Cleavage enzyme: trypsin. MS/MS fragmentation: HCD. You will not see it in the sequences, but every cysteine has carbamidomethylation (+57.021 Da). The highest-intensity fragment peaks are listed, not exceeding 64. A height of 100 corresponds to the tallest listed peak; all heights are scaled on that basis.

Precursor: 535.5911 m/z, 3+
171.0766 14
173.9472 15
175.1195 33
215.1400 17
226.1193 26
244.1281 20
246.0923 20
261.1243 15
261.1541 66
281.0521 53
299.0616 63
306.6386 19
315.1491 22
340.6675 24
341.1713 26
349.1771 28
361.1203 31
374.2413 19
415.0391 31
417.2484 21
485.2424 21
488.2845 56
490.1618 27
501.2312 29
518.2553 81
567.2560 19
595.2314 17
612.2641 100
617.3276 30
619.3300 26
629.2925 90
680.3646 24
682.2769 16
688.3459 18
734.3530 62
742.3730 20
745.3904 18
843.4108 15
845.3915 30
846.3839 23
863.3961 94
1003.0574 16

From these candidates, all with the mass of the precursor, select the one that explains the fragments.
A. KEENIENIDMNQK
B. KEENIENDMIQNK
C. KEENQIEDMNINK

KEENQIEDMNINK (C). b and y ion matches: 1 for A, 2 for B and 10 for C.

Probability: 0.99
Explained peaks:
244.1281  y2-NH3
246.0923  MN internal
261.1541  y2
306.6386  b5-NH3^2
315.1491  b5^2
361.1203  DMN internal
374.2413  y3
488.2845  y4
490.1618  EDMN internal
501.2312  b4
612.2641  b5-NH3
619.3300  y5
629.2925  b5
734.3530  y6
742.3730  b6
845.3915  y7-H2O
863.3961  y7